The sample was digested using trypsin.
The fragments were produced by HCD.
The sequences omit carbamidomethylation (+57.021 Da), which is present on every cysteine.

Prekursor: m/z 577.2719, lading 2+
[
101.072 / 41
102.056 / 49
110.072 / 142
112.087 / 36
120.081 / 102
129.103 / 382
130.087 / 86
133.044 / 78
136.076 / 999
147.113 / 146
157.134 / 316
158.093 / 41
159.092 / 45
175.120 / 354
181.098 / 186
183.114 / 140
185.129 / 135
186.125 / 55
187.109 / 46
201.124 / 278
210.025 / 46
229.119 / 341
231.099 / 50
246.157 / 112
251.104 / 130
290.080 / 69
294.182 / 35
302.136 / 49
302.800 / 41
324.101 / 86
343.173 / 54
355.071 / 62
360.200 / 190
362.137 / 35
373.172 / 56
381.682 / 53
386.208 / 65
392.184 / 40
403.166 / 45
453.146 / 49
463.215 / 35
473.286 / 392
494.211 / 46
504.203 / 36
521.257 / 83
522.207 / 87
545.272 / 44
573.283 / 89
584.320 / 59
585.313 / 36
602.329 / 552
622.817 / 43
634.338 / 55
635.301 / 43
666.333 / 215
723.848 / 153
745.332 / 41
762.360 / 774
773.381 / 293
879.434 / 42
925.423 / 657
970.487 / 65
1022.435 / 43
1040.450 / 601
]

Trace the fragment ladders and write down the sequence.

The 2+ precursor ion, m/z 577.2719, has neutral mass 1152.529 Da.

Starting from water plus a proton (19.018), the y series reads from the C-terminus:
y1 175.120: +156.102 = R
y2 246.157: +71.037 = A
y3 360.200: +114.043 = N
y4 473.286: +113.086 = L/I
y5 602.329: +129.043 = E
y6 762.360: +160.031 = C(+57.02)
y7 925.423: +163.063 = Y
y8 1040.450: +115.027 = D
Final y -> MH+: 113.09 = L/I

b series read N-terminus first; origin at a proton (1.007):
b2 229.119: +228.112 = perhaps D + L/I, or E + V, or M + P (order unknown)
b3 392.184: +163.065 = Y

The sequence assigned to this spectrum is IDYCELNAR, and its computed mass is 1152.523 Da. Telling L from I takes more than these masses.

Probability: 99%
Labelled peaks: imm Y = 136.076, y6+ = 762.360, y7+ = 925.423, y8+ = 1040.450, y5+ = 602.329, y4+ = 473.286, y1+ = 175.120, b2+ = 229.119, a2+ = 201.124, y3+ = 360.200, y2+ = 246.157, int YC = 324.101, imm C(cam) = 133.044, int CE = 290.080, y5-H2O+ = 584.320, y6-NH3++ = 373.172, y3-NH3+ = 343.173, y6++ = 381.682, int YCE = 453.146, imm E = 102.056, int CEL = 403.166, y8-H2O+ = 1022.435, y6-NH3+ = 745.332, y1-NH3+ = 158.093, b3+ = 392.184, imm R-NH3 = 112.087, y7++ = 463.215